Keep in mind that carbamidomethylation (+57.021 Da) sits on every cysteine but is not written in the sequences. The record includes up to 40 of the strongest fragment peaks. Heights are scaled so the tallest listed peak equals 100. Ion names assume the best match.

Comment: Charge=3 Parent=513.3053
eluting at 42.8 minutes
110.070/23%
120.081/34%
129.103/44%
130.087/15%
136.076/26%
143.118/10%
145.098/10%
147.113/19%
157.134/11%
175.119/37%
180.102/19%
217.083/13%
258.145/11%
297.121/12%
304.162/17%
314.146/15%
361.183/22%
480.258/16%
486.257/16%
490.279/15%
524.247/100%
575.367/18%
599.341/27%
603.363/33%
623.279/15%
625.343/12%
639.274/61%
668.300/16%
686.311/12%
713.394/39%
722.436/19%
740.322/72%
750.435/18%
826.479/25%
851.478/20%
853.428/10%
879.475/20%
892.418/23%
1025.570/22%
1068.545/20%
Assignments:
147.113 → y1
713.394 → y7
826.479 → y8
486.257 → b4
599.341 → b5
129.103 → y1-H2O
130.087 → y1-NH3
110.070 → imm H
Best match: DKEIILLGTAHISK
Probability: 90%
Next best: none in contention
Molecular formula: C69H120N18O21 | Monoisotopic mass: 1536.8875 Da | Mass error: +4.2 ppm | Intensity explained: 21% | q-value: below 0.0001 | Observed mass: 1536.894 Da
Likely also present: QNAVSEGLTDYADR/3 at m/z 513.57, with y1 175.119, b3 314.146, y3 361.183, y4 524.247, y5 639.274, b7 686.311, y6 740.322

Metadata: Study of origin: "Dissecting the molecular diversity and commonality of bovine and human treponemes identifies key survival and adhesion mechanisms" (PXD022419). Recorded for this sample: organism: Treponema phagedenis; material: cell pellet. The proteins were cleaved with trypsin. The mass spectrometer was Q Exactive.